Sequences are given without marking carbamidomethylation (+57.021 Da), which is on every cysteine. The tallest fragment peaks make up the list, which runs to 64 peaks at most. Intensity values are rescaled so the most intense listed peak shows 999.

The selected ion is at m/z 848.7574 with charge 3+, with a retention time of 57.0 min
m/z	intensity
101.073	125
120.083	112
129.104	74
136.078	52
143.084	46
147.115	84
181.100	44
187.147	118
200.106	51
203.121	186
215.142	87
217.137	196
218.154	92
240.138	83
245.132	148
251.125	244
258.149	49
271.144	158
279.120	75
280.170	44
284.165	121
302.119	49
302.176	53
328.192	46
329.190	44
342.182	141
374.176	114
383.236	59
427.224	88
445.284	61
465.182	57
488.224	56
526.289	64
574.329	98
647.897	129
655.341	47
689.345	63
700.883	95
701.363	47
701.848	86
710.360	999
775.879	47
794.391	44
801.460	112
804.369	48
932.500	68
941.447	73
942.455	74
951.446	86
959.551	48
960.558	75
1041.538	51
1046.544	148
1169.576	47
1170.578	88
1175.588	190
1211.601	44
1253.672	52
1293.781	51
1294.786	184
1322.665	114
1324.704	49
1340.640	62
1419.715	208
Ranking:
  AAQAVNYSGAGTIEFIFDYHQNK, 90%
Error: +16.6 ppm
Share of listed intensity explained: 17%
Precursor neutral mass: 2543.250 Da
Labelled peaks: {"101.073": "imm Q", "120.083": "imm F", "129.104": "y1-H2O", "136.078": "imm Y", "143.084": "b2", "147.115": "y1", "271.144": "b3", "342.182": "b4", "689.345": "y5", "804.369": "y6", "951.446": "y7", "1211.601": "y9", "1340.640": "y10"}
Further peaks fit a co-eluting peptide: FMPFENMNIEQVAK [z=2] - y2 218.154, b2 279.120, y4 445.284, y5 574.329, y7 801.460, y8 932.500, y9 1046.544, y10 1175.588, y11 1322.665, y12 1419.715

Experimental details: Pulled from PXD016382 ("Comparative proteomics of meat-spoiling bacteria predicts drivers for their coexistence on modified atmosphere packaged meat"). Five meat-spoiling bacteria (Brochothrix thermosphacta and four lactic acid bacteria of the genera Carnobacterium and Leuconostoc) were grown in a meat simulation medium under constant aeration with air, 100% N2, 30% CO2/70% O2 or 30% CO2/70% N2. The study asks how oxygen and carbon dioxide reshape each species' proteome, using label-free quantitative proteomics of exponential-phase cells from triplicate cultures. Sample conditions: material: bacterial cells; medium: meat simulation medium; time: exponential growth phase. Protein cleavage by trypsin. Acquisition: HCD on Q Exactive HF-X.